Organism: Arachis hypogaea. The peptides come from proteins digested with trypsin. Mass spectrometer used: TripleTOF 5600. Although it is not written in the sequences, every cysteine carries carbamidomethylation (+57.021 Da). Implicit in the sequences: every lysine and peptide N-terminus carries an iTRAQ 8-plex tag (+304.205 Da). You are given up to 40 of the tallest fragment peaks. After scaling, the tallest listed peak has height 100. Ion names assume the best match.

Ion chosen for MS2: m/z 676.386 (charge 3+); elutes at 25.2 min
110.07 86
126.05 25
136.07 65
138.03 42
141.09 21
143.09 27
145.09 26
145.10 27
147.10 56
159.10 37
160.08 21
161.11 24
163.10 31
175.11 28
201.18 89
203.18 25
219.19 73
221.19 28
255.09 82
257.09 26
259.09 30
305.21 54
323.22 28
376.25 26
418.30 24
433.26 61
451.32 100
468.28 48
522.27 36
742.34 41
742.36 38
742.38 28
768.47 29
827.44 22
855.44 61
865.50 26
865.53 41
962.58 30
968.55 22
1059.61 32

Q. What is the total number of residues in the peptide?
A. The peptide is 12 residues long.

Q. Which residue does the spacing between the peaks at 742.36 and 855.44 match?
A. The observed gap, 113.08, agrees with the residue mass of leucine or isoleucine (L/I), 113.08.

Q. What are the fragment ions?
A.
* 433.26 = y5^2
* 451.32 = y1
* 468.28 = b1
* 742.36 = b3
* 768.47 = y4
* 827.44 = a4
* 855.44 = b4
* 865.50 = y5
* 962.58 = y6
* 1059.61 = y7

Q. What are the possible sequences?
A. YNCLIPPPPGYK
Reliability: confident, 99%
Could also be: none

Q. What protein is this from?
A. Methyltransferase (Ahy_B02g058662, A0A445AF18), residues 203 to 214; it is shared, with other genes numbering 4.